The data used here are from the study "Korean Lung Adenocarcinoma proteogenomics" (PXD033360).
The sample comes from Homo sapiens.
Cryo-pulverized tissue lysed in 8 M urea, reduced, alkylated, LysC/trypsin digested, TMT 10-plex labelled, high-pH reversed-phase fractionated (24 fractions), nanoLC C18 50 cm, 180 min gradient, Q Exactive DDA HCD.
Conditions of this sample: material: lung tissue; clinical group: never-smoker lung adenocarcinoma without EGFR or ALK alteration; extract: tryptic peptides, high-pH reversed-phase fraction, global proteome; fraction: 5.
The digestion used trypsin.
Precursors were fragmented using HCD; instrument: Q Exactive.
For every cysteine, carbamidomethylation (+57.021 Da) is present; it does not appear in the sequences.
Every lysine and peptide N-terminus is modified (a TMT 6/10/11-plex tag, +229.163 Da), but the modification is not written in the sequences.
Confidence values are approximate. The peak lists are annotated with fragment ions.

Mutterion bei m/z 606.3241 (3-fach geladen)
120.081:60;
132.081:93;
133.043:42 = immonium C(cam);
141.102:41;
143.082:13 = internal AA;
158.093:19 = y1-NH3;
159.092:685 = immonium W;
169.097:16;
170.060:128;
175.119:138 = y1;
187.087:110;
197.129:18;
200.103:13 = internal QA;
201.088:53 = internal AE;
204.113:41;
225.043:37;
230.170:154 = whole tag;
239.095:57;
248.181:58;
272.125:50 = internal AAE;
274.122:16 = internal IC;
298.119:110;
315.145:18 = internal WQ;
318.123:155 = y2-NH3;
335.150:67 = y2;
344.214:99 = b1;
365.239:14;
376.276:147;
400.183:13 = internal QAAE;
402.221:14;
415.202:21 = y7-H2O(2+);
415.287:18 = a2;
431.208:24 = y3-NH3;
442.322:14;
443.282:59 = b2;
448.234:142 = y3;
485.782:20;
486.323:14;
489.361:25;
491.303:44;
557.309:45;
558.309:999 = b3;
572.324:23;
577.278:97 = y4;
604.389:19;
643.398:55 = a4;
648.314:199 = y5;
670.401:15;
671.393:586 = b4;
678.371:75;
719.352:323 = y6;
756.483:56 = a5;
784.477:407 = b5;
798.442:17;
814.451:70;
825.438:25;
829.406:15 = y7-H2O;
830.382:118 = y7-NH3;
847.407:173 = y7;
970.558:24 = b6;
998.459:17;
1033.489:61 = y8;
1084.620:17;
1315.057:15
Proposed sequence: NVDILWQAAEICR
Reliability: 99%
Also possible: -
Modified residues: only the fixed ones
Monoisotopic mass: 1815.9504 Da
Precursor mass error: +0.0 ppm
Cleavages seen: 12 of 12
Organism: Homo sapiens